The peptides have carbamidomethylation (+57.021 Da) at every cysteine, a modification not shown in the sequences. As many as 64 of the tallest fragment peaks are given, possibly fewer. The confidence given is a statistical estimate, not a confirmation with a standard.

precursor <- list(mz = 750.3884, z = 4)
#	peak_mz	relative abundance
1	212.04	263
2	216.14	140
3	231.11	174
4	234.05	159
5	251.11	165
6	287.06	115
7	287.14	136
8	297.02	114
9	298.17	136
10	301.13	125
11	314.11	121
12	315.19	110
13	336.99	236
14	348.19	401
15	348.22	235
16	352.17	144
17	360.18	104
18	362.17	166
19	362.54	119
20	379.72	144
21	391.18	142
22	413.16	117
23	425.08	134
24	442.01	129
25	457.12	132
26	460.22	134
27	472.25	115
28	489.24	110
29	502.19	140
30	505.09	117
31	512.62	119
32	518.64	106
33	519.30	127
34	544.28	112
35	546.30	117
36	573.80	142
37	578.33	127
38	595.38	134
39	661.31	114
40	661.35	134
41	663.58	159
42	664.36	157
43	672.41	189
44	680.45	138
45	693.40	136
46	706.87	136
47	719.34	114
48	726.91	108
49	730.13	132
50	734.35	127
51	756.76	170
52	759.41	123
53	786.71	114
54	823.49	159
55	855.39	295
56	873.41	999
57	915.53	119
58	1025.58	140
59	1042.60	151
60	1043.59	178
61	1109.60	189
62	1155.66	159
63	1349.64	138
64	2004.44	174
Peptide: VPTIAIIDTDSEPSLVTYPIPGNDDSLR (0.60); or something else (0.40)
Ions assigned: y6 719.34 | y8 873.41 | b3 298.17 | b6 595.38 | b8 823.49 | y4-H2O 472.25 | y8-H2O 855.39

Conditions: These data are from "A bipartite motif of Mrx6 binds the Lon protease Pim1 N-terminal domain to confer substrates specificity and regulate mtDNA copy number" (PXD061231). Species of origin: Saccharomyces cerevisiae. The sample: material: mitochondria. Protease used: trypsin. Run on impact II. These are deconvoluted peaks, so an ion of higher charge, the precursor included, can appear at its 1+ m/z.